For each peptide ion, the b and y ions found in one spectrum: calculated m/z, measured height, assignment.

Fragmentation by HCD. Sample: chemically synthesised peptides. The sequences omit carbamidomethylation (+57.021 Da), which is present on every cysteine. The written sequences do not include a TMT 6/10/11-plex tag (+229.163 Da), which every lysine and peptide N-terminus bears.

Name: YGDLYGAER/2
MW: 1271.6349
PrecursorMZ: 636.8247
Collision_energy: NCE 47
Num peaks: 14
175.119 100 y1
304.162 7 y2
375.199 3 y3
393.234 10 b1
432.220 7 y4
450.255 7 b2
565.282 82 b3
595.283 4 y5
678.366 20 b4
708.367 17 y6
823.394 1 y7
841.429 4 b5
880.416 2 y8
898.451 6 b6

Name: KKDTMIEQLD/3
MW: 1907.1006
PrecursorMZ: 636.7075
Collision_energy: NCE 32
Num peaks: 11
134.045 10 y1
247.129 27 y2
294.218 3 b1(2+)
375.187 2 y3
472.847 2 b2(2+)
530.360 37 b3(2+)
580.884 10 b4(2+)
646.404 45 b5(2+)
702.946 38 b6(2+)
767.468 100 b7(2+)
831.497 80 b8(2+)

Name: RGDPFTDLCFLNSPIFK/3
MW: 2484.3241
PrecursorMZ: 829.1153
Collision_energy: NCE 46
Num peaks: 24
222.150 2 b2(2+)
279.664 66 b3(2+)
328.190 3 b4(2+)
376.276 52 y1
386.271 18 b1
401.724 5 b5(2+)
443.293 4 b2
452.248 5 b6(2+)
509.761 100 b7(2+)
523.344 73 y2
558.320 90 b3
566.303 12 b8(2+)
636.428 15 y3
646.319 8 b9(2+)
655.372 2 b4
719.853 1 b10(2+)
733.481 26 y4
802.441 4 b5
820.513 8 y5
903.489 2 b6
934.556 3 y6
1018.516 36 b7
1131.600 5 b8
1291.630 1 b9

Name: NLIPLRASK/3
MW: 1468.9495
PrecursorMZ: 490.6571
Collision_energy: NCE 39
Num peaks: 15
344.213 45 b1
345.727 7 y4(2+)
376.276 18 y1
450.795 27 y6(2+)
457.297 100 b2
463.308 32 y2
468.813 23 b6(2+)
504.332 3 b7(2+)
507.337 15 y7(2+)
534.345 50 y3
547.848 3 b8(2+)
563.879 17 y8(2+)
570.381 77 b3
780.518 3 b5
900.583 7 y6

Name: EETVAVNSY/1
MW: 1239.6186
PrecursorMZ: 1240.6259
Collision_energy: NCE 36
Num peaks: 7
359.213 25 b1
488.255 53 b2
589.303 100 b3
688.371 79 b4
759.409 83 b5
858.477 13 b6
972.520 6 b7

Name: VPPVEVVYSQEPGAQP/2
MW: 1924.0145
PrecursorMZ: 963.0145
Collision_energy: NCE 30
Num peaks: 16
116.071 3 y1
244.129 7 y2
315.166 3 y3
329.239 45 b1
372.188 9 y4
469.241 86 y5
598.283 4 y6
622.413 11 b4
751.455 32 b5
850.524 41 b6
949.592 61 b7
1112.655 38 b8
1199.687 14 b9
1327.746 19 b10
1456.788 100 b11
1681.900 7 b14

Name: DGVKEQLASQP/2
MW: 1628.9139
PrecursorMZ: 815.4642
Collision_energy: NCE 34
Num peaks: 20
116.071 15 y1
244.129 4 y2
331.161 2 y3
345.197 35 b1
402.219 7 b2
494.297 29 b5(2+)
501.287 12 b3
558.327 98 b6(2+)
614.869 90 b7(2+)
650.387 100 b8(2+)
693.903 78 b9(2+)
757.933 78 b10(2+)
858.545 5 b4
987.588 6 b5
1115.646 9 b6
1129.641 2 y8
1228.730 7 b7
1285.731 3 y10
1299.767 6 b8
1386.799 4 b9

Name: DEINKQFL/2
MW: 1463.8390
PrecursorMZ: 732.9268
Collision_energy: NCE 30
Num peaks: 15
132.102 2 y1
279.170 3 y2
345.197 41 b1
407.229 1 y3
474.240 38 b2
529.816 36 b5(2+)
587.324 17 b3
593.845 100 b6(2+)
667.379 83 b7(2+)
701.367 11 b4
764.487 9 y4
878.530 12 y5
991.614 9 y6
1058.625 2 b5
1120.656 9 y7

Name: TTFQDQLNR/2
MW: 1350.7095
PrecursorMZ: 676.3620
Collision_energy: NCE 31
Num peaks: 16
175.119 23 y1
289.162 3 y2
331.218 17 b1
402.246 4 y3
432.266 12 b2
530.305 88 y4
579.334 19 b3
645.331 9 y5
707.393 26 b4
773.390 8 y6
822.419 100 b5
920.458 14 y7
950.478 37 b6
1021.506 31 y8
1063.562 14 b7
1177.605 23 b8

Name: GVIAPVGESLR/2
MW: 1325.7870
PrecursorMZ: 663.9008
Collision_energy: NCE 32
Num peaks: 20
175.119 55 y1
287.192 26 b1
288.203 5 y2
375.235 39 y3
379.214 1 y7(2+)
386.260 62 b2
499.344 58 b3
561.299 4 y5
570.381 100 b4
660.367 3 y6
667.434 6 b5
757.420 54 y7
766.502 28 b6
823.524 14 b7
828.457 46 y8
941.541 52 y9
952.567 33 b8
1039.599 20 b9
1040.610 25 y10
1152.683 15 b10

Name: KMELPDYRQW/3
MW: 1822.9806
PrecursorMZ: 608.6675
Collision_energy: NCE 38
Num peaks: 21
205.097 5 y1
294.218 13 b1(2+)
333.156 3 y2
359.738 10 b2(2+)
424.259 89 b3(2+)
432.704 3 y6(2+)
480.801 32 b4(2+)
489.257 2 y3
529.328 3 b5(2+)
586.841 100 b6(2+)
587.428 3 b1
652.320 68 y4
668.373 6 b7(2+)
746.423 1 b8(2+)
767.347 2 y5
847.511 4 b3
864.400 11 y6
960.595 3 b4
977.484 3 y7
1106.526 1 y8
1237.567 2 y9

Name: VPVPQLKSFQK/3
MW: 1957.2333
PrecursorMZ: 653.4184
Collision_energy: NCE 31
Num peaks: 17
329.239 82 b1
376.276 6 y1
426.291 1 b2
504.334 4 y2
525.360 8 b3
548.350 3 y5(2+)
604.892 4 y6(2+)
610.910 7 b7(2+)
651.403 3 y3
717.448 46 y8(2+)
727.960 2 b9(2+)
738.435 8 y4
750.471 1 b5
766.982 2 y9(2+)
791.990 3 b10(2+)
815.508 100 y10(2+)
1095.693 1 y5

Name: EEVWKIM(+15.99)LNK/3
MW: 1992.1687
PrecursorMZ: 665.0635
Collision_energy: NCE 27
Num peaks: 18
359.213 25 b1
376.276 25 y1
488.255 40 b2
490.319 35 y2
565.834 85 b5(2+)
587.324 30 b3
603.403 40 y3
610.894 25 y6(2+)
622.376 100 b6(2+)
695.894 55 b7(2+)
703.933 45 y7(2+)
750.438 35 y4
752.436 30 b8(2+)
753.468 25 y8(2+)
773.403 20 b4
809.457 25 b9(2+)
817.989 30 y9(2+)
863.522 20 y5

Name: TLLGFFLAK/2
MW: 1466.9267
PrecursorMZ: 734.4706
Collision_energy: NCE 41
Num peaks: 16
331.218 100 b1
376.276 64 y1
444.302 95 b2
447.313 60 y2
557.386 49 b3
560.397 35 y3
614.407 59 b4
707.465 30 y4
761.476 52 b5
854.534 13 y5
908.544 37 b6
911.555 42 y6
1021.628 20 b7
1024.639 18 y7
1092.666 7 b8
1137.723 9 y8